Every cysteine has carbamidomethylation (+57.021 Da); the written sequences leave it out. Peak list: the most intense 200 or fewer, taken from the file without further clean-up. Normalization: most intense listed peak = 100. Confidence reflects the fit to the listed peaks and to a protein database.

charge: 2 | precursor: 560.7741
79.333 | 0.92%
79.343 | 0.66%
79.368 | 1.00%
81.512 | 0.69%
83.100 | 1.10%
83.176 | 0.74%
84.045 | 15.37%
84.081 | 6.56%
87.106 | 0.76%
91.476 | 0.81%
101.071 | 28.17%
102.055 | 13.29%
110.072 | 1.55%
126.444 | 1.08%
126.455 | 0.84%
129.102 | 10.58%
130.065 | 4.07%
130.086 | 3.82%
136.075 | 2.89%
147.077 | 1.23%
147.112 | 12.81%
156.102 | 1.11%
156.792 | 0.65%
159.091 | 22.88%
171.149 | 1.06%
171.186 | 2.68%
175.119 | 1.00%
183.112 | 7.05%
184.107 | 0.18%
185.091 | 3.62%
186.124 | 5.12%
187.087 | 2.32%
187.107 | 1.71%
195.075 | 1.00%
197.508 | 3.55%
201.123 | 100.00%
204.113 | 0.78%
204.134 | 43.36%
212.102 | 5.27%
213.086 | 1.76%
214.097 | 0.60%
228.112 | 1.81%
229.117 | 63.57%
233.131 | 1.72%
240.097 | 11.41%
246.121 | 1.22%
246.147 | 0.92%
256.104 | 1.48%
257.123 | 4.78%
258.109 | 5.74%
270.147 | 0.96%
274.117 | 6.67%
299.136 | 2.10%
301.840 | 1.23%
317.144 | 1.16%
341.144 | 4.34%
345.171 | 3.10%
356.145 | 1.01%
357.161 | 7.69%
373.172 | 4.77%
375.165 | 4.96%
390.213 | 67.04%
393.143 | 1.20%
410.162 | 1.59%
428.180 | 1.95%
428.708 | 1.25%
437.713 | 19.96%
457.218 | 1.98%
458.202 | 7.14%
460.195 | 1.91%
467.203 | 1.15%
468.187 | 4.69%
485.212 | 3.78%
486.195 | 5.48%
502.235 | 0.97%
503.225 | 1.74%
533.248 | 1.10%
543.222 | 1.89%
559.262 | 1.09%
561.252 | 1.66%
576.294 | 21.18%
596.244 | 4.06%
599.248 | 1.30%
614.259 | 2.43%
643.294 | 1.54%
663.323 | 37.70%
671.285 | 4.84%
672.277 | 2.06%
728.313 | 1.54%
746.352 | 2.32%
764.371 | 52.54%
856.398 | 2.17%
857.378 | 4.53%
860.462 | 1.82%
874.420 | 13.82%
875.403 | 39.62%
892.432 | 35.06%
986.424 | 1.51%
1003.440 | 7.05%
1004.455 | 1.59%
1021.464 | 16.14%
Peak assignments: 147.112: y1 +K; 204.134: y2 +G; 390.213: y3 +W; 576.294: y4 +W; 663.323: y5 +S; 764.371: y6 +T; 892.432: y7 +Q; 1021.464: y8 +E; 229.117: b2 +VE; 129.102: y1-H2O; 130.086: y1-NH3; 186.124: y2-H2O; 187.107: y2-NH3; 874.420: y7-H2O; 875.403: y7-NH3; 437.713: y7-H2O²⁺; 502.235: y8-H2O²⁺; 201.123: a2; 240.097: int EQ-H2O; 246.121: int SW-CO; 258.109: int EQ; 274.117: int SW; 299.136: int QTS-H2O; 317.144: int QTS; 375.165: int TSW; 460.195: int SWW; 503.225: int QTSW; 84.045: immonium E-H2O; 84.081: immonium K-NH3; 101.071: immonium Q; 102.055: immonium E; 159.091: immonium W
Putative peptide: VEQTSWWGK [0.99]
PTMs: none | Precursor error: -1.1 ppm | Protein: Fruit body lectin homologue (tap1, Q50IV4) | Location: 20-28 | Species: Sordaria macrospora | Neutral mass: 1119.534 Da

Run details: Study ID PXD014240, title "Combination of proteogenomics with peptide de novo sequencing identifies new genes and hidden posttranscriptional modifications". The sample is from Sordaria macrospora. Recorded for this sample: strain: R19027 (wild type); genotype: wild type; genome: PRJNA391581; material: mycelium; time: 7 days; medium: BMM liquid medium; method: trypsin digestion, pH 8. The proteins underwent trypsin digestion.